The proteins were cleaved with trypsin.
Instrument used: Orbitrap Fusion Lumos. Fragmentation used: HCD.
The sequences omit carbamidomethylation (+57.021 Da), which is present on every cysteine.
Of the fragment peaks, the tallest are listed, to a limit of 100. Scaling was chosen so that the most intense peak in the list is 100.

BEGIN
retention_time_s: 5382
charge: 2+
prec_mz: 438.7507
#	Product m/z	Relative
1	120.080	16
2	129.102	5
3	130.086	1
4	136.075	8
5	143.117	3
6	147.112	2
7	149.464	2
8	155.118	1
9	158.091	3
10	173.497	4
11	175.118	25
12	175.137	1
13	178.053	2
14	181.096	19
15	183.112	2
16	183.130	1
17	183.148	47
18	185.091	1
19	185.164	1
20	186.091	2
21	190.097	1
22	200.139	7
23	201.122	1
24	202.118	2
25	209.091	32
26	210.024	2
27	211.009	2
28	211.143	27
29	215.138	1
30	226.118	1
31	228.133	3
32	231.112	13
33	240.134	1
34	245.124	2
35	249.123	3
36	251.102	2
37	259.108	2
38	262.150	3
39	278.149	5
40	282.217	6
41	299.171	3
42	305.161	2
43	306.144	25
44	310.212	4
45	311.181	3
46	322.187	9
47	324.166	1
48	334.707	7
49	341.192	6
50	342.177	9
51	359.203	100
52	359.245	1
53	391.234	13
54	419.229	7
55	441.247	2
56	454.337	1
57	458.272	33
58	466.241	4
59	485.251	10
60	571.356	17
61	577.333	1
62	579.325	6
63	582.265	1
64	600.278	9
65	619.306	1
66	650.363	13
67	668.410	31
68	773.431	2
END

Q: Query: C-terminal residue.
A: The residue is arginine (R).

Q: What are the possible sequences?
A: (-17.03)-QPPLVPSR (secure)

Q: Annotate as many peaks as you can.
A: 158.091 [y1-NH3], 175.118 [y1], 181.096 [a2], 183.148 [int(PL-CO)], 185.091 [int(PS)], 209.091 [b2], 211.143 [int(PL)], 245.124 [y2-NH3], 262.150 [y2], 278.149 [a3], 306.144 [b3], 310.212 [int(PLV)], 334.707 [y6^2+], 341.192 [y3-H2O], 342.177 [y3-NH3], 359.203 [y3], 391.234 [a4], 419.229 [b4], 441.247 [y4-NH3], 458.272 [y4], 571.356 [y5], 668.410 [y6]